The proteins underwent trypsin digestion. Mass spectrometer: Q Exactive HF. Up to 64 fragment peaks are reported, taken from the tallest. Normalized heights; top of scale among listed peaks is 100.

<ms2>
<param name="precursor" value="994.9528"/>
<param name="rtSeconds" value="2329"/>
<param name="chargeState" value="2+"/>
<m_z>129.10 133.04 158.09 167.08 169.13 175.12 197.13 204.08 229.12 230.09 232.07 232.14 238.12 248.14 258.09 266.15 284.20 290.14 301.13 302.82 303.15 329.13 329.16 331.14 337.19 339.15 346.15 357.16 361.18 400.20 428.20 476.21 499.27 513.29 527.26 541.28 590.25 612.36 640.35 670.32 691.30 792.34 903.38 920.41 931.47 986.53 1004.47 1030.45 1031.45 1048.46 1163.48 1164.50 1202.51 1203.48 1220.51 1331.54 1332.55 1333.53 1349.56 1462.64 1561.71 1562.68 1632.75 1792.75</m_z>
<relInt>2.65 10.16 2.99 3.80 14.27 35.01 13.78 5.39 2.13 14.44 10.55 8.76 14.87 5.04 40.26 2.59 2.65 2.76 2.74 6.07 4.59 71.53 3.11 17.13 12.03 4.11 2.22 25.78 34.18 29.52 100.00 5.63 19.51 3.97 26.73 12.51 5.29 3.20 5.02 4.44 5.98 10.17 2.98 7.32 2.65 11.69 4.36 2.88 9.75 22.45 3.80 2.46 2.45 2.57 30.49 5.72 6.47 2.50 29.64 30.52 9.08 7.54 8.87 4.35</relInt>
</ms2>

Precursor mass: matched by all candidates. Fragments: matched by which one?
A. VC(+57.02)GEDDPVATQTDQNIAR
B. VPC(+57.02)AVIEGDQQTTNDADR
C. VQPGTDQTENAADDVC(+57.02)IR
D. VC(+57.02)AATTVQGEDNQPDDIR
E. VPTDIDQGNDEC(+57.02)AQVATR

B.

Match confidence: high, 99%
Identified fragments: 428.20 is b(4) | 329.13 is int PC(+57.02)A | 258.09 is int PC(+57.02) | 175.12 is y(1) | 361.18 is y(3) | 1462.64 is y(13) | 1220.51 is y(11) | 1349.56 is y(12) | 400.20 is a(4) | 527.26 is b(5) | 357.16 is b(3) | 1048.46 is y(9) | 499.27 is a(5) | 331.14 is int C(+57.02)AV | 230.09 is int PC(+57.02)-CO | 169.13 is a(2) | 197.13 is b(2) | 541.28 is int PC(+57.02)AVI | 232.07 is int C(+57.02)A | 792.34 is y(7) | 133.04 is C(cam) immonium | 1031.45 is y(9)-NH3 | 1561.71 is y(14) | 1632.75 is y(15) | 920.41 is y(8) | 1332.55 is y(12)-H2O iso1 | 691.30 is y(6) | 1331.54 is y(12)-H2O | 476.21 is y(4) | 204.08 is int C(+57.02)A-CO | 590.25 is y(5) | 640.35 is b(6) | 670.32 is int PC(+57.02)AVIE | 339.15 is b(3)-H2O | 1163.48 is y(10) | 612.36 is a(6) | 329.16 is a(3) | 158.09 is y(1)-NH3 | 903.38 is y(8)-NH3 | 1030.45 is y(9)-H2O | 290.14 is y(2) | 284.20 is int AVI | 1203.48 is y(11)-NH3 | 1202.51 is y(11)-H2O